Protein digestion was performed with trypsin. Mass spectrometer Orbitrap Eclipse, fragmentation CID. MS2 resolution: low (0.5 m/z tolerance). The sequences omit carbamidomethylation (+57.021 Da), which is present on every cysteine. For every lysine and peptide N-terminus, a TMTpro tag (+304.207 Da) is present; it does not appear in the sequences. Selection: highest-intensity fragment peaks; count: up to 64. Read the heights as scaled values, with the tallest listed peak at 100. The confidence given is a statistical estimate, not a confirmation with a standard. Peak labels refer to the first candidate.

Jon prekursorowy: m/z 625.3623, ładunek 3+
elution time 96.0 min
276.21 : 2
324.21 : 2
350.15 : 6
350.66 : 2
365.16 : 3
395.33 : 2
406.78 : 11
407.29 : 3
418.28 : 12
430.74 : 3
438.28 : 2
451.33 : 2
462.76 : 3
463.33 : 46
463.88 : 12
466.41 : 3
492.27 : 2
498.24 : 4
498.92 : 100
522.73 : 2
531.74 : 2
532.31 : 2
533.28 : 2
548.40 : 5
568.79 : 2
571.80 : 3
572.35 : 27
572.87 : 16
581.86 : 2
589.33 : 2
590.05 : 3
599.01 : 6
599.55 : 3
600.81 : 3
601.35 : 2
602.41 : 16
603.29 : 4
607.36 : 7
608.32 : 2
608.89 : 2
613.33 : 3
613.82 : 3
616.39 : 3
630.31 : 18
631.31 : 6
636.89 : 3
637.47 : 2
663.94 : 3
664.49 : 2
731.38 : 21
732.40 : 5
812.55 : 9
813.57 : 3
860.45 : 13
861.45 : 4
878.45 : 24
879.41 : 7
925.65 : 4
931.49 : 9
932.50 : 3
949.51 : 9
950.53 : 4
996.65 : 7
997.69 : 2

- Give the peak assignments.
  276.21,y2
418.28,y4
630.31,y6
731.38,y7
878.45,y8
949.51,y9
636.89,y12++
602.41,b3
812.55,b5
406.78,b5++
925.65,b6
463.33,b6++
996.65,b7
498.92,b7++
572.35,b8++
613.33,y6-NH3
860.45,y8-H2O
931.49,y9-H2O
603.29,b3 isotope
631.31,y6 isotope
732.40,y7 isotope
813.57,b5 isotope
879.41,y8 isotope
950.53,y9 isotope
997.69,b7 isotope

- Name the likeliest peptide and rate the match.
  SPIPLLAFTPDAATR (99%)

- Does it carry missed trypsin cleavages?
  Missed cleavages: none.

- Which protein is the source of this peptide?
  Pyruvate kinase (KY5_1972c, A0A291Q5B4), residues 392 to 406.

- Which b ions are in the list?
  b3, b5, b6, b7 and b8.